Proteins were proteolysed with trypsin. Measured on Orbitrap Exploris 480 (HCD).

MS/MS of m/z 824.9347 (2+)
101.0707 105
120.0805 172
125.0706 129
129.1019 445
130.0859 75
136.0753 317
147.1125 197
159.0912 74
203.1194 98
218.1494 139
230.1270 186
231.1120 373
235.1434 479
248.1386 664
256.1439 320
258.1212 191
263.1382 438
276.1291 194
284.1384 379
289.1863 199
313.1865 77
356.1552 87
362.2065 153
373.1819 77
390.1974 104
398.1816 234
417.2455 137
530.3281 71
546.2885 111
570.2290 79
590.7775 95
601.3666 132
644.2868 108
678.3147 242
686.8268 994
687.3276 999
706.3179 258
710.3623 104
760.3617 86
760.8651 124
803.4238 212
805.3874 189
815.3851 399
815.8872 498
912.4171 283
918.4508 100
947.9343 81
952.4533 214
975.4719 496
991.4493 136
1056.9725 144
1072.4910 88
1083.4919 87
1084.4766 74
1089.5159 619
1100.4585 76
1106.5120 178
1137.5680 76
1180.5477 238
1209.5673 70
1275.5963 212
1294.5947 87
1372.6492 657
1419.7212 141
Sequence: KTPLELGFMQVEKE, 60%
Annotated peaks:
imm. F	120.0805
y12	1419.7212
imm. Q	101.0707
y12^2	710.3623
y10	1209.5673
Probable second peptide in the scan: QFPWNGDSDALQAAK, charge 2, m/z 824.39; its peaks: y1 147.1125, y2 218.1494, y3 289.1863, y4 417.2455, y5 530.3281, y6 601.3666, y8 803.4238, y9 918.4508, y10 975.4719, y11 1089.5159, y12 1275.5963, y13 1372.6492